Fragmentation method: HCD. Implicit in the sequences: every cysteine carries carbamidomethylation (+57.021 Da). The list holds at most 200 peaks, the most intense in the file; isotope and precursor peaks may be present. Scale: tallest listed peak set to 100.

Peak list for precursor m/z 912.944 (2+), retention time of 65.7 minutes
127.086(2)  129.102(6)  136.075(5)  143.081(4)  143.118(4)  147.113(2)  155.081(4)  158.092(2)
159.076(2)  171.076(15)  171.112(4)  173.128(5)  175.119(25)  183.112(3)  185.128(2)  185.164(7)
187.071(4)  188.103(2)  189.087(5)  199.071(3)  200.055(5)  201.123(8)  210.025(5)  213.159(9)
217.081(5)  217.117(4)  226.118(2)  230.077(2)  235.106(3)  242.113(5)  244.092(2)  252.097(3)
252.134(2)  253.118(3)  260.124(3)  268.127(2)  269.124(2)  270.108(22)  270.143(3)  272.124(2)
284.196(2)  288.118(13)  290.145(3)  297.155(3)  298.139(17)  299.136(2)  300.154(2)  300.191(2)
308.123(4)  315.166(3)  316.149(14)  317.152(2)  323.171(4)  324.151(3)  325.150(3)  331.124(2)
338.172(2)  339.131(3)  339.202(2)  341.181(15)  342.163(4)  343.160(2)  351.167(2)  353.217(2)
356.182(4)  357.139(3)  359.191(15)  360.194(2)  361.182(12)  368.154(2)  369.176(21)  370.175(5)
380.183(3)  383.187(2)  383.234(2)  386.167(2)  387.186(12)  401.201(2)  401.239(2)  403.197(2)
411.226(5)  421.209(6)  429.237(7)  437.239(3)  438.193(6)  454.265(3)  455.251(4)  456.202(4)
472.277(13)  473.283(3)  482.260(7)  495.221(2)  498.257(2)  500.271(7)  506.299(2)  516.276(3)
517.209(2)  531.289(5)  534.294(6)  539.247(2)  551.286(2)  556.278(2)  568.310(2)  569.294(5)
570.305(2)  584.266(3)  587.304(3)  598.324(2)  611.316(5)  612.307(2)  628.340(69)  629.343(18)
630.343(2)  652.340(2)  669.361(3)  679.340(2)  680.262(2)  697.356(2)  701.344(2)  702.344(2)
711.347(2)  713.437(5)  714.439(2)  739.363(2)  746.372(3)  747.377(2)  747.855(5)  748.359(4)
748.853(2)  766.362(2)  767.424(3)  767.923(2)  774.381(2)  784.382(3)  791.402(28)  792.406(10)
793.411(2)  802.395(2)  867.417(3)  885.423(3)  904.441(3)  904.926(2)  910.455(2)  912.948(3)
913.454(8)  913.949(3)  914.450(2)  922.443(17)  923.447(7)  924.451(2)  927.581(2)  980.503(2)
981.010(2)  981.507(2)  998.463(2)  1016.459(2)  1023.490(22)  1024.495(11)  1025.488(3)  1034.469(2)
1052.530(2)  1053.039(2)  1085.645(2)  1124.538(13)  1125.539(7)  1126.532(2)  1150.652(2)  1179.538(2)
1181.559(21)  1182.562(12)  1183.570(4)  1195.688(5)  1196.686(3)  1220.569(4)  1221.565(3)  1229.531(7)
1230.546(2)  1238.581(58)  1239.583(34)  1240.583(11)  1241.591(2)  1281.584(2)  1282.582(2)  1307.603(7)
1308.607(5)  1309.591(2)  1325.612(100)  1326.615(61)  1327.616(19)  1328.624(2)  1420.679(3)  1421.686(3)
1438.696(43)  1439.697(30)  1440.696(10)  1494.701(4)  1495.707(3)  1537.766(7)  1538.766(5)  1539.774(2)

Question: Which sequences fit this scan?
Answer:
- AN[Deamidated]TVLSGGTTMYPGIADR (prob. 0.99)

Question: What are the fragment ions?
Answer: 175.119 = y1, 290.145 = y2, 361.182 = y3, 531.289 = y5, 628.340 = y6, 791.402 = y7, 922.443 = y8, 1023.490 = y9, 1124.538 = y10, 1181.559 = y11, 1238.581 = y12, 1325.612 = y13, 1438.696 = y14, 1537.766 = y15, 187.071 = b2, 288.118 = b3, 387.186 = b4, 500.271 = b5, 587.304 = b6, 701.344 = b8, 802.395 = b9, 158.092 = y1-NH3, 611.316 = y6-NH3, 774.381 = y7-NH3, 1220.569 = y12-H2O, 1307.603 = y13-H2O, 1420.679 = y14-H2O, 270.108 = b3-H2O, 369.176 = b4-H2O, 482.260 = b5-H2O, 569.294 = b6-H2O, 784.382 = b9-H2O, 885.423 = b10-H2O, 1179.538 = b12-H2O, 159.076 = a2, 260.124 = a3, 359.191 = a4, 472.277 = a5, 127.086 = internal PG-CO, 143.118 = internal GI-CO, 155.081 = internal PG, 171.112 = internal GI, 173.128 = internal TV-CO, 183.112 = internal TV-H2O, 185.128 = internal IA, 185.164 = internal VL-CO, 189.087 = internal N[Deamidated]T-CO, 199.071 = internal N[Deamidated]T-H2O, 201.123 = internal TV, 213.159 = internal VL, 217.081 = internal N[Deamidated]T, 298.139 = internal N[Deamidated]TV-H2O, 300.154 = internal IAD, 300.191 = internal VLS, 315.166 = internal LSGG, 316.149 = internal N[Deamidated]TV, 339.202 = internal PGIA, 401.239 = internal TVLS, 429.237 = internal N[Deamidated]TVL, 136.075 = Imm-Y, 317.152 = internal N[Deamidated]TV iso1, 360.194 = a4 iso1, 370.175 = b4-H2O iso1, 473.283 = a5 iso1, 629.343 = y6 iso1, 630.343 = y6 iso2, 702.344 = b8 iso1, 792.406 = y7 iso1, 793.411 = y7 iso2, 923.447 = y8 iso1, 924.451 = y8 iso2, 1024.495 = y9 iso1, 1125.539 = y10 iso1, 1182.562 = y11 iso1, 1183.570 = y11 iso2, 1221.565 = y12-H2O iso1, 1239.583 = y12 iso1, 1240.583 = y12 iso2, 1241.591 = y12 iso3, 1308.607 = y13-H2O iso1, 1326.615 = y13 iso1, 1327.616 = y13 iso2, 1328.624 = y13 iso3, 1421.686 = y14-H2O iso1, 1439.697 = y14 iso1, 1440.696 = y14 iso2, 1538.766 = y15 iso1, 1539.774 = y15 iso2

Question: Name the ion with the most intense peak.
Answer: The peak at m/z 1325.612 comes from y13, that is, the last 13 residues (SGGTTMYPGIADR), charge 1+.

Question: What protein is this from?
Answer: Actin, cytoplasmic 2 (ACTG1, P63261), residues 295 to 312 (not unique: other genes encoding it, 1).